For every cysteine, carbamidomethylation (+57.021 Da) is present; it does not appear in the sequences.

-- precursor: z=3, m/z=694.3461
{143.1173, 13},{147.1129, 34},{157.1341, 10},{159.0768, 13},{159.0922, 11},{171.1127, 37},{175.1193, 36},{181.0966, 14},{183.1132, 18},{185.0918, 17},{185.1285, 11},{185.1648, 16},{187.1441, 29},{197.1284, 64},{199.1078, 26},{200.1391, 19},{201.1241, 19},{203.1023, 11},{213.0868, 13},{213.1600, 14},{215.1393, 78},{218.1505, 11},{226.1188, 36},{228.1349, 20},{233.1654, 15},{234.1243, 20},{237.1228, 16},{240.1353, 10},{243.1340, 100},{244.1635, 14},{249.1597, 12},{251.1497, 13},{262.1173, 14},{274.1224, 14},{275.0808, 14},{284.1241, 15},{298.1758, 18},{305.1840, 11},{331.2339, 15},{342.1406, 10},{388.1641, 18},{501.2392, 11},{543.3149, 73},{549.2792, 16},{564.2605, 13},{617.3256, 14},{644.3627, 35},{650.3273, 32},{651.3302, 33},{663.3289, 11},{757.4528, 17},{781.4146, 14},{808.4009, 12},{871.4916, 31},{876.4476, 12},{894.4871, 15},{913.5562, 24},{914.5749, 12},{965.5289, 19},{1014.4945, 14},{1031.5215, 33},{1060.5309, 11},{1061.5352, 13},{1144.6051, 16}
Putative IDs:
1. DAKDYADSIHAIFVETSAK, very likely, 90%
Theoretical neutral mass: 2080.0113 Da
Share of listed intensity explained: 12%
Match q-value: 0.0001
Protein match: Ras-related protein Rab-22A (RAB22A, Q9UL26)
Taxon: Homo sapiens
Peak assignments: 147.11 [y_1], 159.08 [a_2], 200.14 [y_2-18], 201.12 [y_2-17], 218.15 [y_2], 305.18 [y_3], 617.33 [y_6-17], 781.41 [y_7], 894.49 [y_8], 965.53 [y_9]

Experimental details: The sample is from Homo sapiens. Conditions of this sample: strain: VM-CUB-1; material: cultured cells; genotype: empty vector control; health: urothelial carcinoma; medium: DMEM GlutaMAX with 10% fetal calf serum. Digestion protease: trypsin. Setup: Q Exactive, HCD.